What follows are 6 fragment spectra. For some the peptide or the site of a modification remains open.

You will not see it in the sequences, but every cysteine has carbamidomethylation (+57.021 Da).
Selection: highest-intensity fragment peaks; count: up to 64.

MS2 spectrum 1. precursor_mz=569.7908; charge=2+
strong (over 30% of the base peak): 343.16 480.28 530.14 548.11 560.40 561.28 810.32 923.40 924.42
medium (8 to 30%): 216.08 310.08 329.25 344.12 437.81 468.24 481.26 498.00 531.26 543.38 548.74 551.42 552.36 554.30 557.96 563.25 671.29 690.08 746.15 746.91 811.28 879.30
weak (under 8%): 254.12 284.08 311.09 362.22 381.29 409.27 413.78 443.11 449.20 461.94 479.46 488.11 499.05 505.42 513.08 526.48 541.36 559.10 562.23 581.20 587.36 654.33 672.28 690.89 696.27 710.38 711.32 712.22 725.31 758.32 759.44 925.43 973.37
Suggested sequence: no confident match

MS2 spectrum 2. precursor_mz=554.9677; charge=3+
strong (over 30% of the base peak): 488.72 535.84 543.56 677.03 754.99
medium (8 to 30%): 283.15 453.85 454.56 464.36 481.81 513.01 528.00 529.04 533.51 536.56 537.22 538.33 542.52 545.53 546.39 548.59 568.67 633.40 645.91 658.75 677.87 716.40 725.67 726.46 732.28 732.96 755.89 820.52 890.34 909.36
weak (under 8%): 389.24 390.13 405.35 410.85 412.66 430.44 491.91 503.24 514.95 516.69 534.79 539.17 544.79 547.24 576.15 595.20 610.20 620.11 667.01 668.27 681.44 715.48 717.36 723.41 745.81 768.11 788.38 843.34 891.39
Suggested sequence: GPGVSM(ox)IGKPTINFTK
Est. probability: 0.95
Mass error: +0.1 ppm; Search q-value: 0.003
Assignments:
| m/z | ion |
|---|---|
| 820.52 | y(7) |
| 677.03 | y(12)^2+ |
| 754.99 | y(14)^2+ |
| 545.53 | b(6) |
| 715.48 | b(8) |

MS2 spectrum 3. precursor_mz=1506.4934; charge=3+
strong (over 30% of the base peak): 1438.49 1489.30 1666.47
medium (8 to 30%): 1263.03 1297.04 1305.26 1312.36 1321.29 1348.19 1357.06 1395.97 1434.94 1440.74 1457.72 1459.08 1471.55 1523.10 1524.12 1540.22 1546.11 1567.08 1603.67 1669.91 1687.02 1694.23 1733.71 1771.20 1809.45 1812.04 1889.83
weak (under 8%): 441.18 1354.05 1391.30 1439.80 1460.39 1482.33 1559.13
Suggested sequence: unassigned

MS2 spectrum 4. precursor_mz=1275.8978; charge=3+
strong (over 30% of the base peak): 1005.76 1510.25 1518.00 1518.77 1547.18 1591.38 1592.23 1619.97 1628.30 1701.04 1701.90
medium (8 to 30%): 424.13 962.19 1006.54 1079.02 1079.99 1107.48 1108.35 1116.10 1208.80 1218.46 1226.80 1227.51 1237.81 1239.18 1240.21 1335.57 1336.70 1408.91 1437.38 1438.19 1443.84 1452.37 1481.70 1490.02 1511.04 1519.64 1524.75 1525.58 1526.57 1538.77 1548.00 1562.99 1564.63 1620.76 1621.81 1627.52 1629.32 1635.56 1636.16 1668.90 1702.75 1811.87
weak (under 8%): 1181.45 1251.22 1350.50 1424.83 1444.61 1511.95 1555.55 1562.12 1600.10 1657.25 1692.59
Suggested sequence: unassigned

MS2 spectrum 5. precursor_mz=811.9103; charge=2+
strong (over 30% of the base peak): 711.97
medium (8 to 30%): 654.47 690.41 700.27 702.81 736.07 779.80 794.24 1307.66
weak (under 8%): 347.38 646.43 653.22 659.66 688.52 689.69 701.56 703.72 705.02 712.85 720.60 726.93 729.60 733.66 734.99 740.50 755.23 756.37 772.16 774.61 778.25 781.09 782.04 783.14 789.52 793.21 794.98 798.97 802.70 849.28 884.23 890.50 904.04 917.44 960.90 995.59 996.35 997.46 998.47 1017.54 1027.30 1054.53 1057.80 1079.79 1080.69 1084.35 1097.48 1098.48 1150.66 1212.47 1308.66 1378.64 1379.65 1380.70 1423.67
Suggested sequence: SLPLDTFIEM(ox)LGDR
Est. probability: 0.80
Alternatives: something unlisted [0.20]
Assignments:
| m/z | ion |
|---|---|
| 736.07 | y(6) |
| 849.28 | y(7) |
| 996.35 | y(8) |
| 1097.48 | y(9) |
| 1212.47 | y(10) |
| 711.97 | y(12)^2+ |
| 1307.66 | y(11)-H2O |
| 654.47 | y(11)-H2O^2+ |
| 702.81 | y(12)-H2O^2+ |
| 998.47 | b(9)-H2O |
| 997.46 | y(8) isotope |
| 1098.48 | y(9) isotope |
| 1308.66 | y(11)-H2O isotope |

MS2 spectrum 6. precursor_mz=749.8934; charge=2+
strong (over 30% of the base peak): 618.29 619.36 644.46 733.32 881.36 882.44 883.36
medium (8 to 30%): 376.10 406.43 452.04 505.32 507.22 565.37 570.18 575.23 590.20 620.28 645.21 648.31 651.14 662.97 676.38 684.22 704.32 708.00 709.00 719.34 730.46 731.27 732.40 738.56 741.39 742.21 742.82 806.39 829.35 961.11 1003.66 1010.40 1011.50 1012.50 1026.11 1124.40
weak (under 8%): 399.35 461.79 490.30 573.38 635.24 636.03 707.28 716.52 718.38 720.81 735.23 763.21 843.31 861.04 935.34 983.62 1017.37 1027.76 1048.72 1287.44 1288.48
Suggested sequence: no peptide assigned

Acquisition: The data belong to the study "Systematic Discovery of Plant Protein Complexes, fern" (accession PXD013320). Sample source (organism): Ceratopteris richardii. The protease here was trypsin. The instrument used was Orbitrap Fusion. Low-resolution MS/MS; allow 0.5 m/z on fragment masses.